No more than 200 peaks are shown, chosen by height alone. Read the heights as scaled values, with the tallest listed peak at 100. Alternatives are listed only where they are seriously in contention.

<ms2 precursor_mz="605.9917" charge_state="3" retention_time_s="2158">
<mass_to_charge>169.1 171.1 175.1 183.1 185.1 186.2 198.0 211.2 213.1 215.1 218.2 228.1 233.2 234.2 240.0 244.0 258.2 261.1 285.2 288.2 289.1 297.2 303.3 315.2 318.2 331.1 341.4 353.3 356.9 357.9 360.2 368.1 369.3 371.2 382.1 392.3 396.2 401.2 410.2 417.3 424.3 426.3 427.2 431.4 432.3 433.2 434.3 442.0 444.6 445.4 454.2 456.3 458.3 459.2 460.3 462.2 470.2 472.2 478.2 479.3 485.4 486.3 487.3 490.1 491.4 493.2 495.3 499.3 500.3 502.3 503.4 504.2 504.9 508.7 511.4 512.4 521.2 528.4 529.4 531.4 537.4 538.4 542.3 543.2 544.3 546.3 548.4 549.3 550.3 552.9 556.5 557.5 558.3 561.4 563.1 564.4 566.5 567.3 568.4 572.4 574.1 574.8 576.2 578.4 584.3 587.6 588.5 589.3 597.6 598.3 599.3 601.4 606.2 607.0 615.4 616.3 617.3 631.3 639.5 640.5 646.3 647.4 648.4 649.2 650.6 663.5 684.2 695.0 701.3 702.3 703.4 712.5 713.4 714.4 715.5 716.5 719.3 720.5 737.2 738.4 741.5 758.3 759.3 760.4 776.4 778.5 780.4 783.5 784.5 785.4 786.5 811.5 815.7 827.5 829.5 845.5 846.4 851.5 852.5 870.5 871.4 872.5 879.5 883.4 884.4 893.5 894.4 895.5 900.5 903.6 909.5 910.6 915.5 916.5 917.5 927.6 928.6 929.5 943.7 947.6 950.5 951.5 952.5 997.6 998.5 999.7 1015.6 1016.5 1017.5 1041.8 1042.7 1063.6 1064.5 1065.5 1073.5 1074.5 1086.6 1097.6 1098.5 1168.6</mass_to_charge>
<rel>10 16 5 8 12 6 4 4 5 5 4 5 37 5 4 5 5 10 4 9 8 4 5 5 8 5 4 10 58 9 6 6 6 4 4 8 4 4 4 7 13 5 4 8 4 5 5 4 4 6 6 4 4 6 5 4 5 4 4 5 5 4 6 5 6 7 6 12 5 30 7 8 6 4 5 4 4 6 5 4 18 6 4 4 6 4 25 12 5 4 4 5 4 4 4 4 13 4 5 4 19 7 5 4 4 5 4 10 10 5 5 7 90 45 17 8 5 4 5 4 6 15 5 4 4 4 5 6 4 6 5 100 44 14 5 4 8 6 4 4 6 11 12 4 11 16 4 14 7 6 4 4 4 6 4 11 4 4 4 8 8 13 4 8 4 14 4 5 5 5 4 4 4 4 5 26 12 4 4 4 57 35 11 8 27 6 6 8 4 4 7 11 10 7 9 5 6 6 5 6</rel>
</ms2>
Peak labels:
mz,ion
218.2,y2 +AK
360.2,y4 +AA
431.4,y5 +A
502.3,y6 +A
615.4,y7 +I
712.5,y8 +P
356.9,y8(2+)
783.5,y9 +A
392.3,y9(2+)
870.5,y10 +S
927.6,y11 +G
1097.6,y13 +GL
171.1,b2 +GI
318.2,b3 +F
719.3,b7
776.4,b8 +G
758.3,b8-H2O
759.3,b8-NH3
872.5,b9-NH3
1016.5,b11-NH3
503.4,y6 M+1
616.3,y7 M+1
713.4,y8 M+1
760.4,b8-NH3 M+1
784.5,y9 M+1
928.6,y11 M+1
1017.5,b11-NH3 M+1
1098.5,y13 M+1
Assignment: GIFSNEAGLGSAPIAAAAAK, 99%
Modifications: none | Formula: C80H130N22O26 | Theoretical neutral mass: 1814.9527 Da | Bonds covered: 13 of 19 | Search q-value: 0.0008 | Order not fixed by the main ion series: G1-I2, S4-A7, A19-K20

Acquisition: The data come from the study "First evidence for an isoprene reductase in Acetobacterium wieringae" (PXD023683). Pooled cell aggregates bead-beaten, 30 kDa filter washed, FASP with DTT/iodoacetamide and trypsin; nanoLC C18 30 min gradient, Orbitrap Fusion Lumos positive ESI data-dependent acquisition, label-free. Conditions of this sample: organism: enrichment culture (Acetobacterium wieringae and Comamonas sp.); material: cells; medium: H2/bicarbonate minimal medium; treatment: no isoprene; time: 10 days. The sample was digested using trypsin. For these measurements the instrument was Orbitrap Fusion Lumos and fragmentation was done by HCD. Low-resolution MS/MS; allow 0.5 m/z on fragment masses.